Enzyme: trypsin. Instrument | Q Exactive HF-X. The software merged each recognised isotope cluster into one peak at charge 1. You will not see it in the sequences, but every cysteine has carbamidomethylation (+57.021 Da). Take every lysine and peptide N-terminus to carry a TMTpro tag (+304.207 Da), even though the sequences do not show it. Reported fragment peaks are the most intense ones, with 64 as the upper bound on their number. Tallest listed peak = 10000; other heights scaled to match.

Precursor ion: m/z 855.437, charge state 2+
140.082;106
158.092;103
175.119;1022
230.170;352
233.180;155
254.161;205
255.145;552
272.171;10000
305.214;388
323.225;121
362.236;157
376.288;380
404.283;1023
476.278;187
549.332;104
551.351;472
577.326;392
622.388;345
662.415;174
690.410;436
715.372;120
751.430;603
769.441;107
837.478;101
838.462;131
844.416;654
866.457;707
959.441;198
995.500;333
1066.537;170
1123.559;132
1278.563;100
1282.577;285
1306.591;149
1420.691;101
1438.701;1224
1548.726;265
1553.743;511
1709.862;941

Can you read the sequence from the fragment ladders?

The precursor m/z of 855.437 at charge 2+ translates to a neutral mass of 1708.859 Da.

y-ion ladder, read starting at the C-terminus, from H2O plus a proton (19.018):
y1 175.119: +156.101 = R
y2 272.171: +97.052 = P
y ion 715.372: +443.201 = residues left unassigned
y ion 844.416: +129.044 = E
y ion 959.441: +115.025 = a mass that would fit D
y ion 1306.591: +347.150 = residues left unassigned
Last y -> MH+ (whole peptide): 403.28 = V with the terminal +304.21

Here is the b series, read from the N-terminus and starting from a proton (1.007):
b1 404.283: +403.276 = V with the terminal +304.21
b2 551.351: +147.068 = F
b3 622.388: +71.037 = A
b4 751.430: +129.042 = E
b5 866.457: +115.027 = a mass that would fit D
b6 995.500: +129.043 = E
b7 1066.537: +71.037 = A
b8 1123.559: +57.022 = G
b ion 1438.701: +315.142 = residues left unassigned
From the last b ion to the whole peptide (MH+ - H2O): 253.16 = possibly P + R

What the steps support is VFAE<gap 115.027>EAG<gap 315.142>PR; they leave the rest open.

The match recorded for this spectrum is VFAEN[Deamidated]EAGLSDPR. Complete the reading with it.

115.027 = N[Deamidated] (calculated 115.027)
315.142 = LSD (calculated 315.143)
The whole peptide comes to 1708.859 Da, against 1708.859 measured.

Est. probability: 0.99
Assigned peaks:
  158.09 y1-NH3
  175.12 y1
  254.16 y2-H2O
  255.15 y2-NH3
  272.17 y2
  305.21 whole tag
  376.29 a1
  404.28 b1
  551.35 b2
  622.39 b3
  715.37 y7
  751.43 b4
  838.46 a5
  844.42 y8
  866.46 b5
  959.44 y9
  995.50 b6
  1066.54 b7
  1123.56 b8
  1306.59 y12
  1420.69 b11-H2O
  1438.70 b11
  1709.86 precursor